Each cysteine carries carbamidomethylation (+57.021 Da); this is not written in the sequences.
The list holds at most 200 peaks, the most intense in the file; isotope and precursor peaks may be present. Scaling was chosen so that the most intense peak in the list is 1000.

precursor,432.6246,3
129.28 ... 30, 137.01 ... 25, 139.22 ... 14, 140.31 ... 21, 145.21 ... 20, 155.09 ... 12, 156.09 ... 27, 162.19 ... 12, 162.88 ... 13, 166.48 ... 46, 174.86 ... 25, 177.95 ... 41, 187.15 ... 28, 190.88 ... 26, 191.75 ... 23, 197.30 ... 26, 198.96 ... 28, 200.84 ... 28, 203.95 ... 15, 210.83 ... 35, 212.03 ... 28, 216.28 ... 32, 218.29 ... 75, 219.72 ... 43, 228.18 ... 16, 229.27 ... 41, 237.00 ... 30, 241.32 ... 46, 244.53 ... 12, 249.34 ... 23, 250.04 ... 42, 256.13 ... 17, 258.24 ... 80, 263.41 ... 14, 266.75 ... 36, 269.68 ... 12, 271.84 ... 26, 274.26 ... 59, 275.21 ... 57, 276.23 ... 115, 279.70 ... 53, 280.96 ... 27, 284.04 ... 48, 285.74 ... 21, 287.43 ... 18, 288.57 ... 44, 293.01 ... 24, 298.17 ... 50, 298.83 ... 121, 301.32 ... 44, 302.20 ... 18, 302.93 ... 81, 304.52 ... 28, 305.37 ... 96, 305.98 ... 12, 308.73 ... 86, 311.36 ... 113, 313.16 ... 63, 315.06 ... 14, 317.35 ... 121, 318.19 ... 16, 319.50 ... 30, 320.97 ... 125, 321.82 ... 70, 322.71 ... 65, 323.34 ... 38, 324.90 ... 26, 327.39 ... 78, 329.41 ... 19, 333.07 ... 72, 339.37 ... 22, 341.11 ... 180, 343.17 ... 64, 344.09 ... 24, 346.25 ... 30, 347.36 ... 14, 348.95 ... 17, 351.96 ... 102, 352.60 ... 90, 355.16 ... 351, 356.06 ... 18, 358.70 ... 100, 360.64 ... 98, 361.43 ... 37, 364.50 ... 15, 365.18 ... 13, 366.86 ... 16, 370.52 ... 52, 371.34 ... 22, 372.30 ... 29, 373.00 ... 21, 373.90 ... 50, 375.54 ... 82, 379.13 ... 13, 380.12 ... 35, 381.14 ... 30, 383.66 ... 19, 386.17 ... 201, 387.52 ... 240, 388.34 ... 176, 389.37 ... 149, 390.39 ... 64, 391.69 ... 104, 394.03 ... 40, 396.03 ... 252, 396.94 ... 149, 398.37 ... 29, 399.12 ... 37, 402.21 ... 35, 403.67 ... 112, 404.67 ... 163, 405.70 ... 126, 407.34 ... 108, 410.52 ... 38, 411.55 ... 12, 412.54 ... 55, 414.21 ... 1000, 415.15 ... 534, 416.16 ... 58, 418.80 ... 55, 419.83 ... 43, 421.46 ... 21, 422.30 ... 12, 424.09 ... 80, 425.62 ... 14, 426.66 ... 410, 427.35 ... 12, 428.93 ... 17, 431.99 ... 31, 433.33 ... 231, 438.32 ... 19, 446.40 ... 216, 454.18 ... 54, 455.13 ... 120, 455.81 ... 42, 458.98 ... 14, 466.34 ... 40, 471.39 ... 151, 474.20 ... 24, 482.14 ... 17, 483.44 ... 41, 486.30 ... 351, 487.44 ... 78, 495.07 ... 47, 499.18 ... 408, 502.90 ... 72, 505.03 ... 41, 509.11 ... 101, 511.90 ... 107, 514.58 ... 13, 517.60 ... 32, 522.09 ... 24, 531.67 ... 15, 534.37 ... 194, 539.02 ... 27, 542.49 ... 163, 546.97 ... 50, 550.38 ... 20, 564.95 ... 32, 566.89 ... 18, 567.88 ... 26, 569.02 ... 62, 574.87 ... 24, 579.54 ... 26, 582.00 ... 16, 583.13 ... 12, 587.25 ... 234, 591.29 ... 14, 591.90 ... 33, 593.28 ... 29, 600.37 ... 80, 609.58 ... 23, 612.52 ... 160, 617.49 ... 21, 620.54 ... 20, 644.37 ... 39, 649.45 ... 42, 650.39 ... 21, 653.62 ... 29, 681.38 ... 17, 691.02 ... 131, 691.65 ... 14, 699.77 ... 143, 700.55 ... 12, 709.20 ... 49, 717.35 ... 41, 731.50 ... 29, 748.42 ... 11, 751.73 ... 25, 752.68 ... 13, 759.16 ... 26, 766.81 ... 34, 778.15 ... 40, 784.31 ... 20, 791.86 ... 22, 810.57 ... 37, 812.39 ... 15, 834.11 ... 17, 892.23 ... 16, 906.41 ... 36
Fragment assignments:
258.24,b2
298.83,b5^2
355.16,b6^2
386.17,b3
426.66,p-18^3
446.40,b8-18^2
486.30,y4
487.44,y4 iso1
499.18,b4
511.90,b9^2
587.25,y5
ID: TRKIPLTVLVR [confident]
Modified residues: none
Elemental formula: C59H110N18O14
Calculated monoisotopic mass: 1294.8449 Da
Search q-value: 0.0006
Neutral mass: 1294.852 Da
Residues whose order the peaks leave open: T1-R2, V8-L9, V10-R11

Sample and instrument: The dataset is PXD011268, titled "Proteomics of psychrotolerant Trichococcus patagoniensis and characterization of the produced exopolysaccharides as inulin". Organism(s): Trichococcus patagoniensis. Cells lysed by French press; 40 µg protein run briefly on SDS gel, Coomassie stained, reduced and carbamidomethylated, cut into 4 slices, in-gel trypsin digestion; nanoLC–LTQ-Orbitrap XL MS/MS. The peptides come from proteins digested with trypsin. Fragmented by CID. Fragments were measured at unit resolution, so match them within 0.5 m/z.